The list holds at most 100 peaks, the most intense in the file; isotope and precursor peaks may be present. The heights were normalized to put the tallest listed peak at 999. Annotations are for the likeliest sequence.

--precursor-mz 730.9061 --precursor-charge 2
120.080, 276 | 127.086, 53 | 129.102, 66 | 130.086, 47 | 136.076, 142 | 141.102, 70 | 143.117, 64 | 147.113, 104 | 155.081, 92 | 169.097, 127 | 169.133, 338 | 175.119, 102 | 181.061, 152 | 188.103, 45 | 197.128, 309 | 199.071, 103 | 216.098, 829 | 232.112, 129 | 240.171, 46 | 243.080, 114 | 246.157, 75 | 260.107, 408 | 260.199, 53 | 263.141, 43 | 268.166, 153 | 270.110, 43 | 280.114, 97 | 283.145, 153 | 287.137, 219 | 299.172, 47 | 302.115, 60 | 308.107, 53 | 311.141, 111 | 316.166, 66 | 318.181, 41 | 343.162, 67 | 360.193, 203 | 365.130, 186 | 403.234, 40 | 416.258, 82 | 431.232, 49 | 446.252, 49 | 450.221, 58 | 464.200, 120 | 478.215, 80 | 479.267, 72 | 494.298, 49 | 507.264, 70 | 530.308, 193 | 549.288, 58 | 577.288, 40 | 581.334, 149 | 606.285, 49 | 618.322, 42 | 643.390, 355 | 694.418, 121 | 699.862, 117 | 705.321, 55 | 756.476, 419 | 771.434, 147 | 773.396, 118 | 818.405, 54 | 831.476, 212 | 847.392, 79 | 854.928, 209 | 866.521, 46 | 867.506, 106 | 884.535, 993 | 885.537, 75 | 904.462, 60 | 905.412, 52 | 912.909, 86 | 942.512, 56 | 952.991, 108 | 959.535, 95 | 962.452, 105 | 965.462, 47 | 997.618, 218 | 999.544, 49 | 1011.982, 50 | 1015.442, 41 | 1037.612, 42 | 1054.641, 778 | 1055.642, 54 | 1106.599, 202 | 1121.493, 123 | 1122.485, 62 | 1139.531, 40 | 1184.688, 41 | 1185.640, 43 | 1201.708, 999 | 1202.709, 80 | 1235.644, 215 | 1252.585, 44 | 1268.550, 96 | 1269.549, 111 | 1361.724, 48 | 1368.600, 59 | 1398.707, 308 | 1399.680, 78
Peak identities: 120.080 -> imm. F; 175.119 -> y(1); 232.112 -> a(2); 246.157 -> y(2); 260.107 -> b(2); 299.172 -> internal GIQ; 318.181 -> internal FGI; 365.130 -> internal C[Carbamidomethyl]FG; 464.200 -> b(4); 478.215 -> internal C[Carbamidomethyl]FGI; 530.308 -> y(5); 549.288 -> a(5); 577.288 -> b(5); 643.390 -> y(6); 756.476 -> y(7); 867.506 -> y(8)-NH3; 884.535 -> y(8); 885.537 -> y(8) 13C; 997.618 -> y(9); 1037.612 -> y(10)-NH3; 1054.641 -> y(10); 1055.642 -> y(10) 13C; 1184.688 -> y(11)-NH3; 1201.708 -> y(11); 1202.709 -> y(11) 13C
Possible peptides:
1) VC[Carbamidomethyl]FGIQLLNAVAR, almost certain, 99%
Modifications: carbamidomethylation on C2
Molecular formula: C65H109N19O17S
Calculated mass: 1459.7970 Da
Explained intensity: 42%
Cleavages seen: 9 of 12
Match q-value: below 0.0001
Observed mass: 1459.798 Da
Residues whose order the peaks leave open: V1-C2, N9-V11

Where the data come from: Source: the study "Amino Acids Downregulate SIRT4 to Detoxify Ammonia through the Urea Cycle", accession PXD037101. The sample analysed here came from Mus musculus. The study asks how amino acids regulate ammonia removal and shows that SIRT4 removes lysine carbamylation from ornithine transcarbamylase (OTC K307) to inactivate it. These two runs are carbamyl-lysine-enriched peptide analyses of mouse liver, used to screen for carbamylated proteins. Conditions of this sample: material: liver; extract: carbamyl-lysine peptide immunoenrichment. Proteins were proteolysed with trypsin. Recorded with HCD fragmentation (instrument: Orbitrap Fusion Lumos).